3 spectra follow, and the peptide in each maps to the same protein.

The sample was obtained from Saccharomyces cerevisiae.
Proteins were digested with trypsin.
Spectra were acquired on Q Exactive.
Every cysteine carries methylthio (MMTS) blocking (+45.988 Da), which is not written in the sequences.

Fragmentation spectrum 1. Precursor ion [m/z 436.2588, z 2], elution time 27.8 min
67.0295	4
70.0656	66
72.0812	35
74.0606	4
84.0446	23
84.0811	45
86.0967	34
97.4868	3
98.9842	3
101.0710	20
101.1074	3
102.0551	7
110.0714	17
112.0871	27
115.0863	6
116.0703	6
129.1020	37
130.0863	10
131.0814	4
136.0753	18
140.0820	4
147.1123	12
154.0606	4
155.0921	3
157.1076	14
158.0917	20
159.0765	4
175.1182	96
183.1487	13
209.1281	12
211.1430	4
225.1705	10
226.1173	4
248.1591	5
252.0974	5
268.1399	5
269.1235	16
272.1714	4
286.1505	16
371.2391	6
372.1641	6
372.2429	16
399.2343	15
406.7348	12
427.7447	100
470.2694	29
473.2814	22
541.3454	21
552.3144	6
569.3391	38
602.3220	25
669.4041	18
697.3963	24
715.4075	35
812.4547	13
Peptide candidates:
1) RLEAVQR	99%
Matched peaks:
67.0295	4	unassigned
70.0656	66	unassigned
72.0812	35	Imm-V
74.0606	4	unassigned
84.0446	23	Imm-E-H2O
84.0811	45	unassigned
86.0967	34	Imm-L/I
97.4868	3	unassigned
98.9842	3	unassigned
101.0710	20	Imm-Q
101.1074	3	unassigned
102.0551	7	Imm-E
110.0714	17	unassigned
112.0871	27	Imm-R-NH3
115.0863	6	unassigned
116.0703	6	unassigned
129.1020	37	unassigned
130.0863	10	unassigned
131.0814	4	unassigned
136.0753	18	unassigned
140.0820	4	unassigned
147.1123	12	unassigned
154.0606	4	unassigned
155.0921	3	unassigned
157.1076	14	y1-H2O
158.0917	20	y1-NH3
159.0765	4	unassigned
175.1182	96	y1
183.1487	13	unassigned
209.1281	12	unassigned
211.1430	4	unassigned
225.1705	10	unassigned
226.1173	4	unassigned
248.1591	5	unassigned
252.0974	5	unassigned
268.1399	5	unassigned
269.1235	16	unassigned
272.1714	4	unassigned
286.1505	16	y2-NH3
371.2391	6	a3
372.1641	6	unassigned
372.2429	16	unassigned
399.2343	15	b3
406.7348	12	unassigned
427.7447	100	p-NH3++
470.2694	29	b4
473.2814	22	y4
541.3454	21	a5
552.3144	6	b5-NH3
569.3391	38	b5
602.3220	25	y5
669.4041	18	a6
697.3963	24	b6
715.4075	35	y6
812.4547	13	unassigned

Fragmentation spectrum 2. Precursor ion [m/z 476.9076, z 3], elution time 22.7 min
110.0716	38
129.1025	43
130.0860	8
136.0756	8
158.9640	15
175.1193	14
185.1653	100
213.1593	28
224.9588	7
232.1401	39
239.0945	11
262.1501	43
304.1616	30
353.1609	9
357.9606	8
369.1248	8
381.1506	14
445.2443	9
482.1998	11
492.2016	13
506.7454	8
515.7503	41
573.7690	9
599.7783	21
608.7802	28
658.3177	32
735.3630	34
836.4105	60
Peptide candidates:
1) IVADGHTSSKEER	99%
Matched peaks:
110.0716	38	Imm-H
129.1025	43	unassigned
130.0860	8	unassigned
136.0756	8	unassigned
158.9640	15	unassigned
175.1193	14	y1
185.1653	100	a2
213.1593	28	b2
224.9588	7	unassigned
232.1401	39	unassigned
239.0945	11	unassigned
262.1501	43	unassigned
304.1616	30	y2
353.1609	9	unassigned
357.9606	8	unassigned
369.1248	8	unassigned
381.1506	14	internal ADGH
445.2443	9	unassigned
482.1998	11	unassigned
492.2016	13	unassigned
506.7454	8	y9-H2O++
515.7503	41	y9++
573.7690	9	unassigned
599.7783	21	y11-H2O++
608.7802	28	y11++
658.3177	32	y12++
735.3630	34	y6
836.4105	60	y7

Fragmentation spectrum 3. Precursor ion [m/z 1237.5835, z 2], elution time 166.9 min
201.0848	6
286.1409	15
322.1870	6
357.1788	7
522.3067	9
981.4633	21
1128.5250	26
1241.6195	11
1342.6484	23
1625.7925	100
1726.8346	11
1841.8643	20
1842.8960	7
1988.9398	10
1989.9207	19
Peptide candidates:
1) GEVAEFDTPWTLFSQEDSIFR	99%
Matched peaks:
201.0848	6	internal AE
286.1409	15	b3
322.1870	6	y2
357.1788	7	b4
522.3067	9	y4
981.4633	21	y8
1128.5250	26	y9
1241.6195	11	y10
1342.6484	23	y11
1625.7925	100	y13
1726.8346	11	y14
1841.8643	20	y15
1842.8960	7	unassigned
1988.9398	10	y16
1989.9207	19	unassigned

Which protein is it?
Oligomycin resistance ATP-dependent permease YOR1 (YOR1, P53049).

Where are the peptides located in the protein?
IVADGHTSSKEER (859-871), RLEAVQR (1061-1067), GEVAEFDTPWTLFSQEDSIFR (1440-1460).

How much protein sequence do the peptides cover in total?
41 out of 1477 residues (3%).